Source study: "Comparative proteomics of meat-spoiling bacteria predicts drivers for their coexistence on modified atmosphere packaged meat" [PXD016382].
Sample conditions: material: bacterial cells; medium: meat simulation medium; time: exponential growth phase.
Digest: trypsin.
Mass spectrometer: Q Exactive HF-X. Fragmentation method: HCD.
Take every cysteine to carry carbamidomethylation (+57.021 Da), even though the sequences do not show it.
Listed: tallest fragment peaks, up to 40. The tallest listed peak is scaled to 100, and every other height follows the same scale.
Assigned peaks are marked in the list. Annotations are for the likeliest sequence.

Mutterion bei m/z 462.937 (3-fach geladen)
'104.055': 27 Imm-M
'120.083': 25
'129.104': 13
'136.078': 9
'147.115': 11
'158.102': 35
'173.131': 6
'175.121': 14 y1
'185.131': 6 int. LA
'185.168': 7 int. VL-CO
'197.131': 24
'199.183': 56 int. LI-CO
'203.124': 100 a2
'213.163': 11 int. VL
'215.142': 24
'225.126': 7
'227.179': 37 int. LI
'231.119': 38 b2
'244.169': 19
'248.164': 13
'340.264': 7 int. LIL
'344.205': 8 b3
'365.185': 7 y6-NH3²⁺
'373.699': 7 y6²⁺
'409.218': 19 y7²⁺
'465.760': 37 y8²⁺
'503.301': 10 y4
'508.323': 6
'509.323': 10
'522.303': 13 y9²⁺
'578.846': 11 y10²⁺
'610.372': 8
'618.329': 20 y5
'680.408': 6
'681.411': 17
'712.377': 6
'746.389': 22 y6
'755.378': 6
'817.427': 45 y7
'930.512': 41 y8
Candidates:
1. MVLILAQDEAKR [99%]
Modifications: none; Calculated mass: 1385.7701 Da; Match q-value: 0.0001; Residues whose order the peaks leave open: M1-V2, E9-K11